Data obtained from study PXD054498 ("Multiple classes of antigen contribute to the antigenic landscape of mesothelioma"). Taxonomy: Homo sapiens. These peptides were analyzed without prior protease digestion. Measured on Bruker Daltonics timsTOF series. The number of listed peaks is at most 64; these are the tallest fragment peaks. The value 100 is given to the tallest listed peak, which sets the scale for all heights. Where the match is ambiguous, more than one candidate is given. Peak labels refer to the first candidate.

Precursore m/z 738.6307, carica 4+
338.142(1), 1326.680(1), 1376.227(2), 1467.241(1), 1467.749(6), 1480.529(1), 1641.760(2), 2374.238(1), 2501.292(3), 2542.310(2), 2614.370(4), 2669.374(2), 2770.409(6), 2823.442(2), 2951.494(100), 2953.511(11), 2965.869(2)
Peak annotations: 338.14 b3; 1326.68 b22-NH3^2; 1376.23 y22^2; 1641.76 b14; 2501.29 y20; 2614.37 y21; 2669.37 b22; 2770.41 b23; 2951.49 p
Interpretation: (+42.01)-SAHLQWMVVRNCSSFLIKRNKQTY [90%]
Error: -4.1 ppm | Matched intensity: 82% | Cleavages seen: 6 of 23 | From protein: Large ribosomal subunit protein eL28 (RPL28, P46779)